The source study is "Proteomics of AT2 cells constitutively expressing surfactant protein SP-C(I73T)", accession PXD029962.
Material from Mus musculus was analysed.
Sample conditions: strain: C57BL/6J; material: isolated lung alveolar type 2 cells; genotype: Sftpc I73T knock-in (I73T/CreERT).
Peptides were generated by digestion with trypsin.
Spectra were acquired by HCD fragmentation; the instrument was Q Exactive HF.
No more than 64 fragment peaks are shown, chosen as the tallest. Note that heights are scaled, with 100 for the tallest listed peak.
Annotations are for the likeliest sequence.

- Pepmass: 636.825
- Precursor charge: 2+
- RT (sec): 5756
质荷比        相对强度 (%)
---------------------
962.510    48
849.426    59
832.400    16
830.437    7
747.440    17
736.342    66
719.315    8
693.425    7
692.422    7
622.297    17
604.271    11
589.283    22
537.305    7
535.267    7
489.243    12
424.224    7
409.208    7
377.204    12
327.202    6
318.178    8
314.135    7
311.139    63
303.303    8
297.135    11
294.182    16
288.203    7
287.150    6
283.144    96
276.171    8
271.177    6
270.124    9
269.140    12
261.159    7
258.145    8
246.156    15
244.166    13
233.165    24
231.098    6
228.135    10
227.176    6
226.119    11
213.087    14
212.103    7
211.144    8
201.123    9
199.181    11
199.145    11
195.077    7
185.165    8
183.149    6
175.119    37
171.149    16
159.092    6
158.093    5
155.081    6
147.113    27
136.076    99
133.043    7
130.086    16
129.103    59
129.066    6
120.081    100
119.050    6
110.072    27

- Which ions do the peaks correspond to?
  175.119 (y1 +R); 288.203 (y2 +L); 535.267 (y4 +SC[Carbamidomethyl]); 622.297 (y5 +S); 736.342 (y6 +N); 849.426 (y7 +L); 962.510 (y8 +I); 311.139 (b2 +YF); 424.224 (b3 +I); 537.305 (b4 +L); 158.093 (y1-NH3); 271.177 (y2-NH3); 719.315 (y6-NH3); 832.400 (y7-NH3); 283.144 (a2); 199.181 (int(IL-CO)); 227.176 (int(IL)); 228.135 (int(LN)); 233.165 (int(FI-CO)); 261.159 (int(FI)); 120.081 (immonium F); 133.043 (immonium C(cam)); 136.076 (immonium Y)

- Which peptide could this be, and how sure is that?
  1) YFILNSSC[Carbamidomethyl]LR [99%]

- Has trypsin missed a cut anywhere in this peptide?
  No missed sites.

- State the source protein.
  Arf-GAP with Rho-GAP domain, ANK repeat and PH domain-containing protein 1 (Arap1, Q4LDD4), residues 1305 to 1314.